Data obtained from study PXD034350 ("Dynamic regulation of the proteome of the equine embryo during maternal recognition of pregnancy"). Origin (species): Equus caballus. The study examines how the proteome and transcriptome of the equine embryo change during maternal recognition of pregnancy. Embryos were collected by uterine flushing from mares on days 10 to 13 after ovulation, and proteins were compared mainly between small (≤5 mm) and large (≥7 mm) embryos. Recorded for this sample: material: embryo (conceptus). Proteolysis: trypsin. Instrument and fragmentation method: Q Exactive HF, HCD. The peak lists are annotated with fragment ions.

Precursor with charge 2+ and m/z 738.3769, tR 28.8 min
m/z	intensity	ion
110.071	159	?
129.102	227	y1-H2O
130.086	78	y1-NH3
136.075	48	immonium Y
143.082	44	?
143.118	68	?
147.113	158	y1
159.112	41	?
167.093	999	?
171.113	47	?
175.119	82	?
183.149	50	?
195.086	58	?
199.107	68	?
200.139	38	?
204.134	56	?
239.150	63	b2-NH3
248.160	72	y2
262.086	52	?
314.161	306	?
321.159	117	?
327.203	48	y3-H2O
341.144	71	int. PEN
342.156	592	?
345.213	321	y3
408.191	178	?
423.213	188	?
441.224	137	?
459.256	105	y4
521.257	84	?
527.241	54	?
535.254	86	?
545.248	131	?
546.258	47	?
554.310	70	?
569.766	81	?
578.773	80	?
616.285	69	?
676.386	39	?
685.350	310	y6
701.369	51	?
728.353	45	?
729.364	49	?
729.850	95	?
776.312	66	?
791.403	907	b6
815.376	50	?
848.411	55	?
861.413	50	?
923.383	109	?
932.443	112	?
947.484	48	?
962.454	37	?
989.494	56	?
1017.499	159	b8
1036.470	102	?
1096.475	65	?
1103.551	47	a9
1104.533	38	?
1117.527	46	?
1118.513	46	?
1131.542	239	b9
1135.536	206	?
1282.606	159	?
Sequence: VRYSLD(cam)PENPTK
Assignment confidence: 55%
Competing matches: (cam)-VRYSLDPENPTK - 5%
Too few site-determining ions to place the modification firmly.
Neutral mass: 1474.739 Da